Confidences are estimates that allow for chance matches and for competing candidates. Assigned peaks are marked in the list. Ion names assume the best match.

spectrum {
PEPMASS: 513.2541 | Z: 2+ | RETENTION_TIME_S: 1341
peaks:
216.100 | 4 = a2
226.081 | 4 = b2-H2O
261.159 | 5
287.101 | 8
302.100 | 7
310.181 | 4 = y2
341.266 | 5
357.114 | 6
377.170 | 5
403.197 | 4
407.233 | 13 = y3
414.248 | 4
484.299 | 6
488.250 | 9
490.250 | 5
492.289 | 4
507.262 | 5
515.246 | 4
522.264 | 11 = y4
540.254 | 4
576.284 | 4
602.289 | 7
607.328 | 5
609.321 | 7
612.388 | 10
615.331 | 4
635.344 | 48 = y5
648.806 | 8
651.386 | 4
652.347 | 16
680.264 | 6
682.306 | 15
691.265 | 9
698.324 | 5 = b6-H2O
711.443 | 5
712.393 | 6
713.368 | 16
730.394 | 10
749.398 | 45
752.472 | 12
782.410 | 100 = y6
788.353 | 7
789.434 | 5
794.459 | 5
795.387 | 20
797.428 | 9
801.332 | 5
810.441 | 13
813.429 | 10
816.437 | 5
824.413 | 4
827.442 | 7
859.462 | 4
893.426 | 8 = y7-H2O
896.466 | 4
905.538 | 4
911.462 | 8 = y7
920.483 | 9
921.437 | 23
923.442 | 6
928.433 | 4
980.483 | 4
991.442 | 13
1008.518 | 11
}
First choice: NEFLDPYK (secure, 99%)
Mods: none | Chemical formula: C48H68N10O15 | Calculated monoisotopic mass: 1024.4866 Da | Precursor mass error: +6.9 ppm | Explained intensity: 32% | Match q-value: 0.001 | Order not fixed by the main ion series: Y7-K8

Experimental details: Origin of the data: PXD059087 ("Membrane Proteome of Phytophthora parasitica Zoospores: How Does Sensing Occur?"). The specimen is from Phytophthora nicotianae. The peptides result from digestion with trypsin. The mass spectrometer was timsTOF Pro.